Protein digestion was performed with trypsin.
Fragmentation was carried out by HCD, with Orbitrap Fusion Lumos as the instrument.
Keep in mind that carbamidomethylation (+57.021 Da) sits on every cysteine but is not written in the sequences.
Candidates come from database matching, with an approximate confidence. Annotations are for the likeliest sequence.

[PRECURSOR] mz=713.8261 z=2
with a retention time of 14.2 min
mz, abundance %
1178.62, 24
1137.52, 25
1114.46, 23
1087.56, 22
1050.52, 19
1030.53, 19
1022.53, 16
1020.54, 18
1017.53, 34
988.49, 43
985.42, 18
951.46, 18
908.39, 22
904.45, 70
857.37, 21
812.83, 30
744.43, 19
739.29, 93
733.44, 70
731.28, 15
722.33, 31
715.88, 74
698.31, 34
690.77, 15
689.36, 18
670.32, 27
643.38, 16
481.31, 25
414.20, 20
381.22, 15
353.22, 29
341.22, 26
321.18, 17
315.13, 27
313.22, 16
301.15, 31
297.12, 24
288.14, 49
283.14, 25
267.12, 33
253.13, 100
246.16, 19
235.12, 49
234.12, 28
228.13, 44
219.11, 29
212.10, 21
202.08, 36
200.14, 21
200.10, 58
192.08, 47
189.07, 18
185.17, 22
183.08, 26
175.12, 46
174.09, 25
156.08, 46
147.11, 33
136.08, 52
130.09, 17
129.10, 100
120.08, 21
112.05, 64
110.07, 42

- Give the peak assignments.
  175.12 y1; 857.37 y7; 985.42 y8; 1114.46 y9; 200.10 b2; 739.29 y6-NH3; 183.08 b2-NH3; 136.08 imm(Y)

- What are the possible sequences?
  1. AQIEQTTSDYDR, 0.99

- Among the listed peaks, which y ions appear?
  y1, y7, y8 and y9.

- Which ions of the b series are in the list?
  b2.

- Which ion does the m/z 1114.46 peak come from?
  At m/z 1114.46 the ion is y9, which denotes the last 9 residues (EQTTSDYDR), charge 1+.

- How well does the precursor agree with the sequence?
  Theory gives m/z 713.8259; the error is then +0.3 ppm.